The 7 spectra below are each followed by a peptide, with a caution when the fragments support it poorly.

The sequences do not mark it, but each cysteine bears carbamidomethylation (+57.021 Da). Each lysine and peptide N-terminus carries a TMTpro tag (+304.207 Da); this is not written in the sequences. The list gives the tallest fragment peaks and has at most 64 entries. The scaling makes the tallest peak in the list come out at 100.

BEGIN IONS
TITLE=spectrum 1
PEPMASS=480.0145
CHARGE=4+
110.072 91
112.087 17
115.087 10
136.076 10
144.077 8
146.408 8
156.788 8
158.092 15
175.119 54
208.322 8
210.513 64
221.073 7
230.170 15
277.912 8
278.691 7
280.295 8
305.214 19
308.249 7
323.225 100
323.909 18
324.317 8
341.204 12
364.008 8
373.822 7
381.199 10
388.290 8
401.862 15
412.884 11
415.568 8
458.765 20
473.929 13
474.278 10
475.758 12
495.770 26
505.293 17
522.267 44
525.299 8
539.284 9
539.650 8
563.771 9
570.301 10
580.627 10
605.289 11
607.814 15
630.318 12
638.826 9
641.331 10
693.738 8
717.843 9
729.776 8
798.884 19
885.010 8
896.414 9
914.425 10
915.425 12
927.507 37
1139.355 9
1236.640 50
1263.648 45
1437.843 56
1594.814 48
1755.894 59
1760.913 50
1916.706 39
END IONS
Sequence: no confident match
Neutral mass: 1916.029 Da

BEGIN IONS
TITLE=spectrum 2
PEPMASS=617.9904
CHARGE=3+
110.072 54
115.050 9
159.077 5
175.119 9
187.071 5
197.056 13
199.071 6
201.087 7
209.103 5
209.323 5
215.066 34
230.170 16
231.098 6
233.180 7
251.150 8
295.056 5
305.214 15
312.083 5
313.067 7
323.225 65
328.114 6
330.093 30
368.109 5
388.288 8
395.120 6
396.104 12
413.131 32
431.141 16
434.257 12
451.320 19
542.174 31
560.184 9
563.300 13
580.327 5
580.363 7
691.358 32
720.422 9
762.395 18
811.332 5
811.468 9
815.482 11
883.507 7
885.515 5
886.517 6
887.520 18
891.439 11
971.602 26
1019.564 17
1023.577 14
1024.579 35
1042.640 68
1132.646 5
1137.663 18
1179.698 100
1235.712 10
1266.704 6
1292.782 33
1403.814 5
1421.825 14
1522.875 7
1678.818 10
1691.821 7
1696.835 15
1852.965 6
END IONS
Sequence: not identified
Neutral mass: 1850.949 Da

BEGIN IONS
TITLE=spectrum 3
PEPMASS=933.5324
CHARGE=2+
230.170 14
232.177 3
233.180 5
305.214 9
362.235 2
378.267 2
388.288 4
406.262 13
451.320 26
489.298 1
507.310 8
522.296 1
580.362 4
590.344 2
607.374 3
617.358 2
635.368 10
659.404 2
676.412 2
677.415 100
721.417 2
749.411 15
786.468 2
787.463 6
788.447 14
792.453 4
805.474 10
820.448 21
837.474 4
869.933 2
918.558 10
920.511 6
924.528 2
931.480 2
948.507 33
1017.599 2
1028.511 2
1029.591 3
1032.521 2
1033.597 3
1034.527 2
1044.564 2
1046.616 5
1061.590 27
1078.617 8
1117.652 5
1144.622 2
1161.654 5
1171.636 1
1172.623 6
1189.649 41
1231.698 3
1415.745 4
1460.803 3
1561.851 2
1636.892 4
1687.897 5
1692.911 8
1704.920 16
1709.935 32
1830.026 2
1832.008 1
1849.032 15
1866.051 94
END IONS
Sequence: not identified
Neutral mass: 1865.050 Da

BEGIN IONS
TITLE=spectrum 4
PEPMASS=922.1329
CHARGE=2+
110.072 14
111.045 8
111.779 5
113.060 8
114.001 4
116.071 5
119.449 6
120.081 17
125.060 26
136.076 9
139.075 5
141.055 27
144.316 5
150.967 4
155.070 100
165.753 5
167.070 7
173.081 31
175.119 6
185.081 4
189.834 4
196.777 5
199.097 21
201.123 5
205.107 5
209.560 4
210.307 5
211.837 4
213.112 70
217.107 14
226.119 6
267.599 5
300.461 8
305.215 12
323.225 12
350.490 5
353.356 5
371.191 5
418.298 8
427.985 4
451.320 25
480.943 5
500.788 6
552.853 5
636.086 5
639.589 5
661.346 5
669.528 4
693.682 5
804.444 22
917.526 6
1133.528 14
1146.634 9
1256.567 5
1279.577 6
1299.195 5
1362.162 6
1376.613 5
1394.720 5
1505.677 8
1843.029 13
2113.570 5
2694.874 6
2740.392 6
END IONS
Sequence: no confident match
Neutral mass: 1842.251 Da

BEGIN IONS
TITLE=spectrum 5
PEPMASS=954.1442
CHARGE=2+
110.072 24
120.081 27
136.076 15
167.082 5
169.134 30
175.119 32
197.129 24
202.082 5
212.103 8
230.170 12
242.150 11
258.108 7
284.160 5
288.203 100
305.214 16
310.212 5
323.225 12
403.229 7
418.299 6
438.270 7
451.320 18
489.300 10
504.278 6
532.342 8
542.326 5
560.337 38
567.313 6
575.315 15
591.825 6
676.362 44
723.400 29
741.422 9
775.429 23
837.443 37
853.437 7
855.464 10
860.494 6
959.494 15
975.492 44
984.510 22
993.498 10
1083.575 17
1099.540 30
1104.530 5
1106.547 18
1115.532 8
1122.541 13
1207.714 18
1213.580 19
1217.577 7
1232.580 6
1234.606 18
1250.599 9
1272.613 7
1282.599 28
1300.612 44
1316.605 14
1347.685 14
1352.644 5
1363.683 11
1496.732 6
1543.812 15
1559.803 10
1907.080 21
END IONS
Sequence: not identified
Neutral mass: 1906.274 Da

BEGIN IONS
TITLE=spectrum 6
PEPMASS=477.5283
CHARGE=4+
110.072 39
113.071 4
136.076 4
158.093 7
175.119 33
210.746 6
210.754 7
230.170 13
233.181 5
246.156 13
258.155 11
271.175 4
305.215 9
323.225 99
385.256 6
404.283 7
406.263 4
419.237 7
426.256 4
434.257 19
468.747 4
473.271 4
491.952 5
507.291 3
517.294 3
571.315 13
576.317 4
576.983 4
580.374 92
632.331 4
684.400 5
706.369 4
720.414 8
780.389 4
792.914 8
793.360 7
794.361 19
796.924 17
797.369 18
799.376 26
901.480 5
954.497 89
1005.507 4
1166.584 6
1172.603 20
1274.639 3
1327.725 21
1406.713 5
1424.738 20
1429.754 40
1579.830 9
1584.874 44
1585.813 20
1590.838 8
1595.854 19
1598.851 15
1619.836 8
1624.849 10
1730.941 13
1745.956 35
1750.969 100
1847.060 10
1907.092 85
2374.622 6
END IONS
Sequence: not identified
Neutral mass: 1906.084 Da

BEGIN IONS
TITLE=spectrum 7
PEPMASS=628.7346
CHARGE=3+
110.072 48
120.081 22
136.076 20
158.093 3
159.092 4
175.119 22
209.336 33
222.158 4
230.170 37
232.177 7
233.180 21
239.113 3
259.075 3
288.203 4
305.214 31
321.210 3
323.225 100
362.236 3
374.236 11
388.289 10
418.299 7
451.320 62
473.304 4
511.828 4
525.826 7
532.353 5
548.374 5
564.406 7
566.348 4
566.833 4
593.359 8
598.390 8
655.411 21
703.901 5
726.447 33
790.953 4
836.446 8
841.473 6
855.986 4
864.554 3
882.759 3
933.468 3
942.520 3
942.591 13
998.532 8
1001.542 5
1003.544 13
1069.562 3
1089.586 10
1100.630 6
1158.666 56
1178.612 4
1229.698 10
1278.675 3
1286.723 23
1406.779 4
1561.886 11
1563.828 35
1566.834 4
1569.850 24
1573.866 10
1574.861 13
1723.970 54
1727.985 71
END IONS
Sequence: no confident match
Neutral mass: 1883.182 Da

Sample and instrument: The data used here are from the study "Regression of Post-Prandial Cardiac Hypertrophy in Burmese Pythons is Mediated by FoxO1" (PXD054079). The material is from Python bivittatus. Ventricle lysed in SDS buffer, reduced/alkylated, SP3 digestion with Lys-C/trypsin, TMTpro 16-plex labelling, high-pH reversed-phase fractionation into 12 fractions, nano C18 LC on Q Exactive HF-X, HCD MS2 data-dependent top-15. Digested with trypsin. The spectra were recorded on Q Exactive HF-X. These are deconvoluted peaks, so an ion of higher charge, the precursor included, can appear at its 1+ m/z.